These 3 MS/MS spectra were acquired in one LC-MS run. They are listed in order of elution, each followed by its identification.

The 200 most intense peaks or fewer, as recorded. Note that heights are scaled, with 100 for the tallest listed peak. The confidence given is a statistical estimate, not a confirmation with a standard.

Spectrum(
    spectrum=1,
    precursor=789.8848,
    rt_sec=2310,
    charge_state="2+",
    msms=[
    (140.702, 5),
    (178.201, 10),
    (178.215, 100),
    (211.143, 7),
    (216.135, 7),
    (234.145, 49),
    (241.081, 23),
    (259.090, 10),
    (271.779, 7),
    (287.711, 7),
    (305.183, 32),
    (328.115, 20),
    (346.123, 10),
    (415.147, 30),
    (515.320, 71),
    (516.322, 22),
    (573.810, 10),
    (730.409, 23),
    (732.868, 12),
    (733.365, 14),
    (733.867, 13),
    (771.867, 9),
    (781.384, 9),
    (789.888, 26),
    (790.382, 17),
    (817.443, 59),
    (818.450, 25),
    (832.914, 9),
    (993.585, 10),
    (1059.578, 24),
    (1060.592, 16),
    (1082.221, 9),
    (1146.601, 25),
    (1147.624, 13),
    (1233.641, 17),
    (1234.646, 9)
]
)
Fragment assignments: 211.143 PL internal, 216.135 y2-H2O, 234.145 y2, 241.081 b2-H2O, 259.090 b2, 305.183 y3, 328.115 b3-H2O, 346.123 b3, 415.147 b4-H2O, 515.320 y5, 516.322 y5 iso1, 573.810 y10^2+, 730.409 y7, 789.888 precursor^2+, 817.443 y8, 818.450 y8 iso1, 1059.578 y9, 1146.601 y10, 1233.641 y11, 1234.646 y11 iso1
Peptide call: [Acetyl]-SESSSK[GG]SSQPLASK
ID confidence: 0.99
Other contenders: -

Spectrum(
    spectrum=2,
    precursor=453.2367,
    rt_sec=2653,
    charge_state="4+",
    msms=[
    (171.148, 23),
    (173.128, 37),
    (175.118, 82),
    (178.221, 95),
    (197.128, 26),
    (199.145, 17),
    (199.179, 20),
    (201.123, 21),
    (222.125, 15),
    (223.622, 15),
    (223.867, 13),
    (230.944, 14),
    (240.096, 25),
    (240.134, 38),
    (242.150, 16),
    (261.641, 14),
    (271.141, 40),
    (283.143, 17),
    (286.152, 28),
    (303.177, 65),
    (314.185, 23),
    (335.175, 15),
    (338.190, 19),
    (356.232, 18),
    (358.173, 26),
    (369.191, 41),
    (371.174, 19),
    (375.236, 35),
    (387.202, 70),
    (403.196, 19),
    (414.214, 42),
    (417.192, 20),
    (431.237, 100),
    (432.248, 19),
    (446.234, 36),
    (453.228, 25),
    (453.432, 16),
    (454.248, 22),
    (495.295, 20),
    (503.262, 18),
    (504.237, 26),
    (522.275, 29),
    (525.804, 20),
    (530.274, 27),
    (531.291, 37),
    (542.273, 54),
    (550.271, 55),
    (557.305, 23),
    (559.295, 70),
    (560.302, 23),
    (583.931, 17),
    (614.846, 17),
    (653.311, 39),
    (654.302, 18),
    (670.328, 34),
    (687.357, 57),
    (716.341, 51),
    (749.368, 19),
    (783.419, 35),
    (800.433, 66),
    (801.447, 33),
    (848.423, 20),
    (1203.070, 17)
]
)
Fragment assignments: 175.118 y1, 240.134 b2-H2O, 242.150 LQ internal, 286.152 y2-NH3, 303.177 y2, 387.202 b3-H2O, 414.214 y3-NH3, 431.237 y3, 503.262 b11^3+, 542.273 y4-NH3, 550.271 b4-H2O, 557.305 y8^2+, 559.295 y4, 560.302 y4 iso1, 670.328 y5-NH3, 687.357 y5, 783.419 y6-NH3, 800.433 y6
Peptide call: EKFYEAK[GG]LQQQQR
ID confidence: 0.99
Other contenders: -

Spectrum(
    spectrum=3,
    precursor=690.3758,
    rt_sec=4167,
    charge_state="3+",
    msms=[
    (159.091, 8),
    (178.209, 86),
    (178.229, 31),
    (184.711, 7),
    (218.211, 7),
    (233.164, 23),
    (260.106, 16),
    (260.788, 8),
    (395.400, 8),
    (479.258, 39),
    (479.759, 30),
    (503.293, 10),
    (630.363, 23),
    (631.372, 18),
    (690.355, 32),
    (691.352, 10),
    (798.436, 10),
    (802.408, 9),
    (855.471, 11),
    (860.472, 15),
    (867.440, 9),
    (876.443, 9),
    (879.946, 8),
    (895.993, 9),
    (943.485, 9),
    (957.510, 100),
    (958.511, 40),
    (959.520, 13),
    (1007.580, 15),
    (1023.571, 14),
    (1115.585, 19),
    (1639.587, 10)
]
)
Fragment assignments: 233.164 a2, 479.258 y8^2+, 479.759 y8^2+ iso1, 503.293 b3, 630.363 y5, 631.372 y5 iso1, 798.436 b6, 855.471 b7, 895.993 y16-H2O^2+, 957.510 y8, 958.511 y8 iso1, 959.520 y8 iso2, 1023.571 b9-H2O, 1115.585 y10
Peptide call: FIK[GG]TPPGVSAPTEPLLC[Carbamidomethyl]K
ID confidence: 0.90
Other contenders: -

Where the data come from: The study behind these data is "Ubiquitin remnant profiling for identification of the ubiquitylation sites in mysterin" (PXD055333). Organism(s): Homo sapiens. HEK293T lysates trypsin-digested; K-ε-GG ubiquitin remnant peptides enriched (PTMScan kit); EASY-nLC 1200 C18 120-min gradient; Orbitrap Fusion Lumos DDA, HCD 30%. Conditions of this sample: strain: HEK293T; material: cells; genotype: mysterin RING finger mutant (H4014N) overexpression; extract: K-ε-GG ubiquitin remnant peptide enrichment. Proteins were subjected to digestion with trypsin. Spectra were acquired by HCD fragmentation; the instrument was Orbitrap Fusion Lumos.